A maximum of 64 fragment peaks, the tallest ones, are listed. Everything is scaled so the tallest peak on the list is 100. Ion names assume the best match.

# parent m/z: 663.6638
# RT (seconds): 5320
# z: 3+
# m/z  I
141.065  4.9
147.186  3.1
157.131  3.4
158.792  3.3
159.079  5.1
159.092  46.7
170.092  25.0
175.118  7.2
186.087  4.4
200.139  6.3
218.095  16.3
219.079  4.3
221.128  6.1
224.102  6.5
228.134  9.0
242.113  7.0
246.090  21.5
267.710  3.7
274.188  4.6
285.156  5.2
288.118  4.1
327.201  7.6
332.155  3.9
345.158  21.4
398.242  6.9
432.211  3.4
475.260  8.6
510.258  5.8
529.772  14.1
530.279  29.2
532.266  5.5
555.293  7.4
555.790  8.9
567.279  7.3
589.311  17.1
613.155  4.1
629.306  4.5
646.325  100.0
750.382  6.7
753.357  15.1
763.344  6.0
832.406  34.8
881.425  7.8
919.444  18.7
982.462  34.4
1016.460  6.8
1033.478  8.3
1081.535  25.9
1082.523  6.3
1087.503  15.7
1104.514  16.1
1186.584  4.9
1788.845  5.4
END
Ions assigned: 175.118: y1+, 274.188: y2+, 475.260: y4+, 589.311: y5+, 646.325: y6+, 832.406: y7+, 919.444: y8+, 1033.478: y9+, 1104.514: y10+, 159.079: b2+, 629.306: y6-NH3+, 1016.460: y9-NH3+, 1087.503: y10-NH3+, 141.065: b2-H2O+, 242.113: b3-H2O+, 186.087: int. AN, 200.139: int. IN-CO, 228.134: int. IN, 285.156: int. GIN, 288.118: int. TEG, 327.201: int. NLV, 398.242: int. GINL, 159.092: Imm-W
Ranked matches:
  GTTEGINLVANSWGNSNVR | very high
Theoretical neutral mass: 1987.9712 Da
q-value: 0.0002
Observed mass: 1987.970 Da
Probable co-eluting peptide: NMVTQWGFSEK, charge 2, m/z 663.81; its peaks: 246.090: b2+, 345.158: b3+, 510.258: y4+, 567.279: y5+, 753.357: y6+, 982.462: y8+, 1081.535: y9+

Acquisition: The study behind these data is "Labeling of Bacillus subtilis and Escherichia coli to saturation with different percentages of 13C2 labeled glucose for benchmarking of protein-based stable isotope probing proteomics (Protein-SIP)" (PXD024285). The study's record names Escherichia coli and Bacillus subtilis subsp. subtilis 6051-HGW. Sample details: strain: K12; material: cells; medium: M9 minimal medium with glucose; treatment: glucose-2-13C labeling; dose: 0% 13C2 glucose (natural abundance). The protease here was trypsin. Mass spectrometer: Q Exactive Plus. Fragmentation method: HCD.